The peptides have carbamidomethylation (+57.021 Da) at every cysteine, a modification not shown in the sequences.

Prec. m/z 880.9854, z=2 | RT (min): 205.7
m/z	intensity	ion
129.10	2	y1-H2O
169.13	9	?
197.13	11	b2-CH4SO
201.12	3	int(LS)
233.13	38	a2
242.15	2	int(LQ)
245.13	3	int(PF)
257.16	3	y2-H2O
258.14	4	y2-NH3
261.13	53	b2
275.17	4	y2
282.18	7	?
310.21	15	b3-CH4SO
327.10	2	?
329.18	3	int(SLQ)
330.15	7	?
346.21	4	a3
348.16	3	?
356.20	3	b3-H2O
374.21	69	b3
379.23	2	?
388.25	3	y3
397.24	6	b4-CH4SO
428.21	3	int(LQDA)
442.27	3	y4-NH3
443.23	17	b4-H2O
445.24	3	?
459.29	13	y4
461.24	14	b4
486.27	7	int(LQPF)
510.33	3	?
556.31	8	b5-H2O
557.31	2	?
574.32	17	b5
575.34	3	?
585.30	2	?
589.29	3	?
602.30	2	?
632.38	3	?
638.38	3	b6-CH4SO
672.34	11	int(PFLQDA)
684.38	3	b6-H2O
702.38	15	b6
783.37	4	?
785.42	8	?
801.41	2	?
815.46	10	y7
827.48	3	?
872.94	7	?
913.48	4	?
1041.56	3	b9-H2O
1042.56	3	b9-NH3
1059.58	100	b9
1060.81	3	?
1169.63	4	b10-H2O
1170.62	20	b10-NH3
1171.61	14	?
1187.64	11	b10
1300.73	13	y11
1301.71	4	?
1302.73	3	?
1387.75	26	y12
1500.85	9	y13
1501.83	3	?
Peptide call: M[Oxidation]LLSLQPFLQDAIQK (confidence 0.99)
Modifications: oxidation on M1 | Molecular formula: C80H133N19O23S | Theoretical neutral mass: 1759.9542 Da | Matched intensity: 84% | Protein's organism: Homo sapiens | Observed mass: 1759.956 Da

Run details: Sample organism: Homo sapiens. Experimental condition: strain: K562; treatment: none (nuclear proteome); extract: nuclear extract, FASP digest; method: label-free, SAX fractionation; fraction: SAX pH 5. Proteolysis: trypsin. Fragmentation was carried out by HCD.